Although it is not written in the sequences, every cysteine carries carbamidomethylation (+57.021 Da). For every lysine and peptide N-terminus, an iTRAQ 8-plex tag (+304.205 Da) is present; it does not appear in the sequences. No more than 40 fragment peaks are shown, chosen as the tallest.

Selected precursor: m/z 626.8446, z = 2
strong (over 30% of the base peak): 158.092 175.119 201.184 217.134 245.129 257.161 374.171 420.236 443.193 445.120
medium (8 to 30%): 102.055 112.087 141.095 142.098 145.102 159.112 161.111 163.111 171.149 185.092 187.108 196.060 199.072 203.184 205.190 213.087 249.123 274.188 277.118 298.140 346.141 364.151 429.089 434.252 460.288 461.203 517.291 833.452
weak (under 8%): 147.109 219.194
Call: DPFESVVR (99%)
Monoisotopic mass: 1251.6766 Da
Precursor mass error: -1.6 ppm
Bond coverage: 5 of 7
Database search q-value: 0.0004
Matched peaks:
y1	175.12
b1	420.24
PFE internal	374.17
y1-NH3	158.09
y2-NH3	257.16
PFES internal	461.20
FES-H2O internal	346.14
FES internal	364.15
y4	460.29
y7	833.45
imm R-NH3	112.09
y2	274.19
imm E	102.06
b2	517.29

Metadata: The sample was obtained from Rattus rattus. The sample: material: INS-1E insulinoma cells; strain: INS-1E. Protein cleavage by trypsin. Spectra were recorded on LTQ Orbitrap Velos using HCD fragmentation.